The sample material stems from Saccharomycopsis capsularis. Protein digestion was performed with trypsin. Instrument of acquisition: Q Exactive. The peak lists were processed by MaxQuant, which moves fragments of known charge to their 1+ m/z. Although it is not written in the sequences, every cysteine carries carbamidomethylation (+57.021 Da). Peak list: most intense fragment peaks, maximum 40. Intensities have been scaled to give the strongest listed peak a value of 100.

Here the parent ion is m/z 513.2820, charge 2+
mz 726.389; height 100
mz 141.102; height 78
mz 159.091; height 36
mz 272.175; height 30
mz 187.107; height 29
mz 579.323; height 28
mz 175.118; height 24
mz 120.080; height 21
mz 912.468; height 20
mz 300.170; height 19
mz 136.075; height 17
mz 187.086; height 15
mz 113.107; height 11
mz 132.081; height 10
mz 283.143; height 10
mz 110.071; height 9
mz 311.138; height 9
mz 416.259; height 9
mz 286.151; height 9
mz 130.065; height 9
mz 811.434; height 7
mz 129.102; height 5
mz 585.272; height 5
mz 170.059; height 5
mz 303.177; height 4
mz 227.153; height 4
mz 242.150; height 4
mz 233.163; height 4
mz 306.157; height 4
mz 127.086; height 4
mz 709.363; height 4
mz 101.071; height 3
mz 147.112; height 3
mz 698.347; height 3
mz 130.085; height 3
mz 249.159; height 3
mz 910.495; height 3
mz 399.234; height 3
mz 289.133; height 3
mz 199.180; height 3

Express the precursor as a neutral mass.
1024.549 Da; that is (m/z − 1.00728) times 2.

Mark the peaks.
175.12 [y1 +R], 303.18 [y2 +Q], 416.26 [y3 +I], 579.32 [y4 +Y], 726.39 [y5 +F], 912.47 [y6 +W], 300.17 [b2 +IW], 286.15 [y2-NH3], 399.23 [y3-NH3], 709.36 [y5-NH3], 272.18 [a2], 242.15 [int(IQ)], 283.14 [int(FY-CO)], 311.14 [int(FY)], 101.07 [Q immonium], 120.08 [F immonium], 136.08 [Y immonium], 159.09 [W immonium]

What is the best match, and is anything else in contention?
IWFYIQR
Assignment confidence: high
Other contenders: none in contention

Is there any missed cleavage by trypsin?
No, none.